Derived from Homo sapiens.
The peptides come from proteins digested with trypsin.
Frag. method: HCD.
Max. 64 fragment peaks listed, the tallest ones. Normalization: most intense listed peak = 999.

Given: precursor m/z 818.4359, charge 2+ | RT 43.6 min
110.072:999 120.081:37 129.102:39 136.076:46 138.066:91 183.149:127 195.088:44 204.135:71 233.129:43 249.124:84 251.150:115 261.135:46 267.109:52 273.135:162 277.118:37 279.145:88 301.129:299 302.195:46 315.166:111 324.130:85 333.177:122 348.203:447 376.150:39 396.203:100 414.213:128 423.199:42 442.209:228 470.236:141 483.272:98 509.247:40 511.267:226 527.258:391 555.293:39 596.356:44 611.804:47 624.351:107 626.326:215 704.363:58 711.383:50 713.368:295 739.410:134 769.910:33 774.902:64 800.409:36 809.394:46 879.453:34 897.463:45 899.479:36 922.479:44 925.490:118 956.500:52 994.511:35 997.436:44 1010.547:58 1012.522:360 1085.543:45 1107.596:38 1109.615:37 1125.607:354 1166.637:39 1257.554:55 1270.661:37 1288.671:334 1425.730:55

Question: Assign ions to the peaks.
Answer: y2+ (204.135), y3+ (333.177), y4+ (470.236), y5+ (527.258), y6+ (626.326), y7+ (739.410), y8+ (925.490), y9+ (1012.522), y10+ (1125.607), y11+ (1288.671), y12+ (1425.730), y12++ (713.368), y13++ (769.910), b3+ (348.203), b4+ (511.267), b5+ (624.351), b6+ (711.383), b7+ (897.463), b8+ (1010.547), b9+ (1109.615), b10+ (1166.637), y1-H2O+ (129.102), y3-H2O+ (315.166), y5-H2O+ (509.247), y9-H2O+ (994.511), y10-H2O+ (1107.596), y11-H2O+ (1270.661), y12-H2O++ (704.363), b7-H2O+ (879.453), a2+ (183.149), a4+ (483.272), a5+ (596.356), internal GH (195.088), internal LH (251.150), internal HE (267.109), internal HY-CO (273.135), internal HY (301.129), internal GHE (324.130), internal LHY (414.213), internal VGHE (423.199), Imm-H (110.072), Imm-Y (136.076)

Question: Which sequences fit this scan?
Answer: PLHYISWLVGHEGK (confidence 99%)

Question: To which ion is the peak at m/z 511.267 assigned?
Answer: You are looking at b4+ at m/z 511.267, which corresponds to the first 4 residues (PLHY), charge 1+.

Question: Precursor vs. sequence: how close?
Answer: The mass error is +0.2 ppm, as the calculated m/z is 818.4357.